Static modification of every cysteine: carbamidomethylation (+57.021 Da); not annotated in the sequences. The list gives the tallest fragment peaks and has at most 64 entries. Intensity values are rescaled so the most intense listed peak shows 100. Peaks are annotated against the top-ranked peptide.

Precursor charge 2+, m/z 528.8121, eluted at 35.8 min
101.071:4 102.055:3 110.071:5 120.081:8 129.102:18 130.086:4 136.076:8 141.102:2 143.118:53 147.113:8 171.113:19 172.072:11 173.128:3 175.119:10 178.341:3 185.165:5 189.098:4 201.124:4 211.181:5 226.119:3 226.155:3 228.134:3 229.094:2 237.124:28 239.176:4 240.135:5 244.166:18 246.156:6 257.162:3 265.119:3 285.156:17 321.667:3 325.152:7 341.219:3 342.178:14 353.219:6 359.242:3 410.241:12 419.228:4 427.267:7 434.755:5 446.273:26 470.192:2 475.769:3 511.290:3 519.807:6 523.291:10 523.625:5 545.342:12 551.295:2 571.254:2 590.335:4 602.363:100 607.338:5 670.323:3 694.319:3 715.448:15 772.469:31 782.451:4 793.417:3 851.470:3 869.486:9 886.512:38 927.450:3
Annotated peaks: 175.119 is y(1) +R; 246.156 is y(2) +A; 359.242 is y(3) +L; 446.273 is y(4) +S; 545.342 is y(5) +V; 602.363 is y(6) +G; 715.448 is y(7) +L; 772.469 is y(8) +G; 886.512 is y(9) +N; 171.113 is b(2) +GI; 285.156 is b(3) +N; 342.178 is b(4) +G; 869.486 is y(9)-NH3; 434.755 is y(9)-H2O 2+; 325.152 is b(4)-NH3; 143.118 is a(2); 257.162 is a(3); 519.807 is precursor-H2O 2+; 172.072 is int. NG; 173.128 is int. SL-CO; 201.124 is int. SL; 228.134 is int. IN
Likeliest peptide: GINGLGVSLAR 0.99
PTMs: none
Chemical formula: C45H81N15O14
Monoisotopic mass: 1055.6087 Da
Share of listed intensity explained: 63%
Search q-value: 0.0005
Neutral mass: 1055.610 Da
Peptide ends: one end was not made by the enzyme

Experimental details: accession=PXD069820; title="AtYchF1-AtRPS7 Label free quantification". organism=Arabidopsis thaliana. Sample details: material: whole seedlings; time: 11 days old. Digestion: trypsin. The fragmentation method was HCD, and the measurements were made on Orbitrap Fusion Lumos.